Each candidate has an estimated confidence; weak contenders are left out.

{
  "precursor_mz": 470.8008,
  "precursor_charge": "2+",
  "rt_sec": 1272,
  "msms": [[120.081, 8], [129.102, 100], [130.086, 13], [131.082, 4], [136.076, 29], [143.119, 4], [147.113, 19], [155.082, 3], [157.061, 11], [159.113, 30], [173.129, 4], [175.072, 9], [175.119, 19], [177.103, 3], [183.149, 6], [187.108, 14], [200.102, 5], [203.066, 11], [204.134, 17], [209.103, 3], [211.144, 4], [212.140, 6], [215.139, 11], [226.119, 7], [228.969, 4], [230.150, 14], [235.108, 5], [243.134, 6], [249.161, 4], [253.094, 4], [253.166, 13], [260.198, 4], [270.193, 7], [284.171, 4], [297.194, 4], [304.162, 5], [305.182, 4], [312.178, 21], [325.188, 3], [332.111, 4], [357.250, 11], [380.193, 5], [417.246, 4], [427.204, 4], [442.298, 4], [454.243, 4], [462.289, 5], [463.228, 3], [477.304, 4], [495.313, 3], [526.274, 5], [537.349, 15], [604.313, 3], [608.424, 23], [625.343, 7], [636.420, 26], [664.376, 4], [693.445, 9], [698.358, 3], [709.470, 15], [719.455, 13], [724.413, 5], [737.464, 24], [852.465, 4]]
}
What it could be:
1. LRPIGVTKG | strong, 95%
Elemental formula: C42H77N13O11; Calculated monoisotopic mass: 939.5866 Da; Error: +0.5 ppm; Bonds covered: 4 of 8
Assignments: {"636.420": "b(6)+", "737.464": "b(7)+", "608.424": "a(6)+", "204.134": "y(2)+", "709.470": "a(7)+", "537.349": "b(5)+", "187.108": "y(2)-NH3+", "719.455": "b(7)-H2O+", "253.166": "b(2)-NH3+", "270.193": "b(2)+", "462.289": "p-NH3++", "305.182": "y(3)+"}

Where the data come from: The proteins underwent trypsin digestion. The peptide ions were fragmented by HCD; the mass spectrometer was Orbitrap Exploris 480.